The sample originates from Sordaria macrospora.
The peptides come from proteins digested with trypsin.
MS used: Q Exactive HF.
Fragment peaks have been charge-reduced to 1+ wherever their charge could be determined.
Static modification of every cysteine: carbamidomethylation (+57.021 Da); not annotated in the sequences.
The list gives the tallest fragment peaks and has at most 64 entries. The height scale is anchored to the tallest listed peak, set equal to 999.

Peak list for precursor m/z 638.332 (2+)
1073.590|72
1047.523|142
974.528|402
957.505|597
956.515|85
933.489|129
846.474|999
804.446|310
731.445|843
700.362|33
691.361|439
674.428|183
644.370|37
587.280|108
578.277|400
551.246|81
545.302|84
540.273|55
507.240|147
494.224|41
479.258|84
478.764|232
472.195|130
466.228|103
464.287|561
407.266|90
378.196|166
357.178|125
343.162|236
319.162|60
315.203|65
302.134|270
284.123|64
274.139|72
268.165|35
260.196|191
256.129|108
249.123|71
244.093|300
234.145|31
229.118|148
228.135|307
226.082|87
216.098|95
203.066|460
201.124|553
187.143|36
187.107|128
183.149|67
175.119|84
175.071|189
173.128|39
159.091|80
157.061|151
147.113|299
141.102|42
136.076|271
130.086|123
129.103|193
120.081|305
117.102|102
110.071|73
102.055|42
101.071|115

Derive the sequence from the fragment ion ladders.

Charge 2+ and m/z 638.332 put the neutral mass of the precursor at 1274.649 Da.

The y series is read from the C-terminus and starts from water plus a proton (19.018):
y1 147.113: +128.095 = K
y2 260.196: +113.083 = L/I
y3 407.266: +147.070 = F
y4 464.287: +57.021 = G
y6 674.428: +210.141 = a gap consistent with L/I + P
y7 731.445: +57.017 = G
y8 846.474: +115.029 = D
y9 974.528: +128.054 = Q
y10 1073.590: +99.062 = V
Beyond the last y ion, up to the whole peptide (MH+): 202.07 = a gap consistent with A + M, or D + S

We read the b series from the N-terminus, starting from a proton (1.007):
b2 203.066: +202.059 = a gap consistent with A + M, or D + S
b3 302.134: +99.068 = V

Combined: [gap 202.059]VQDG[gap 210.141]GFLK. These steps give only the mass of each gap. Leu and Ile weigh the same, so both are written L.

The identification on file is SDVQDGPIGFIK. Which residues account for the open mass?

202.059 = SD (calculated 202.059)
210.141 = PI (calculated 210.137)
Peptide mass: 1274.651 Da (calculated).

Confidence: 0.99
Matched peaks: 101.071 (imm. Q) | 120.081 (imm. F) | 129.103 (y1-H2O) | 130.086 (y1-NH3) | 147.113 (y1) | 175.071 (a2) | 203.066 (b2) | 216.098 (QD-CO internal) | 228.135 (VQ internal) | 244.093 (QD internal) | 260.196 (y2) | 268.165 (GPI internal) | 274.139 (a3) | 284.123 (b3-H2O) | 302.134 (b3) | 343.162 (DVQ internal) | 407.266 (y3) | 464.287 (y4) | 478.764 (y9-H2O^2+) | 479.258 (y9-NH3^2+) | 674.428 (y6) | 731.445 (y7) | 846.474 (y8) | 956.515 (y9-H2O) | 957.505 (y9-NH3) | 974.528 (y9) | 1073.590 (y10)